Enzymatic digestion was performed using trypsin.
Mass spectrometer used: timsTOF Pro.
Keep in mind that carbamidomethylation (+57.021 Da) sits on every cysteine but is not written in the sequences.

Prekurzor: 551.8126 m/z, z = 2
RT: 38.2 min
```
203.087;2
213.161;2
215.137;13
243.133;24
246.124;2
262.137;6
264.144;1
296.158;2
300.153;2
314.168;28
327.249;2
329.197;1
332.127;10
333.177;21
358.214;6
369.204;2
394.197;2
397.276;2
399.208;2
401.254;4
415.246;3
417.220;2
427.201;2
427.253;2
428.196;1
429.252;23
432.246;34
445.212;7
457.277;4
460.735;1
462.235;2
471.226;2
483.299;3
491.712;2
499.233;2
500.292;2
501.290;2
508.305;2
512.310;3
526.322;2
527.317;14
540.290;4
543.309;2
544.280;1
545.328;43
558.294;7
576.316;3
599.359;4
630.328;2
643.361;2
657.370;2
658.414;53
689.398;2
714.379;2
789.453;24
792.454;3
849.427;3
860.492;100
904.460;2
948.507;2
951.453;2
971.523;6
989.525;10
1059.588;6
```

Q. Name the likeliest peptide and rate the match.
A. LEAMLLVADK - 99%

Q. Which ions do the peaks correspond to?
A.
| m/z | ion |
|---|---|
| 262.137 | y2 |
| 333.177 | y3 |
| 432.246 | y4 |
| 545.328 | y5 |
| 658.414 | y6 |
| 789.453 | y7 |
| 860.492 | y8 |
| 989.525 | y9 |
| 243.133 | b2 |
| 314.168 | b3 |
| 445.212 | b4 |
| 558.294 | b5 |
| 527.317 | y5-H2O |
| 971.523 | y9-H2O |
| 296.158 | b3-H2O |
| 427.201 | b4-H2O |
| 540.290 | b5-H2O |
| 215.137 | a2 |
| 543.309 | parent-NH3++ |
| 203.087 | int. AM |
| 213.161 | int. LV |
| 332.127 | int. EAM |
| 358.214 | int. MLL |
| 429.252 | int. AMLL |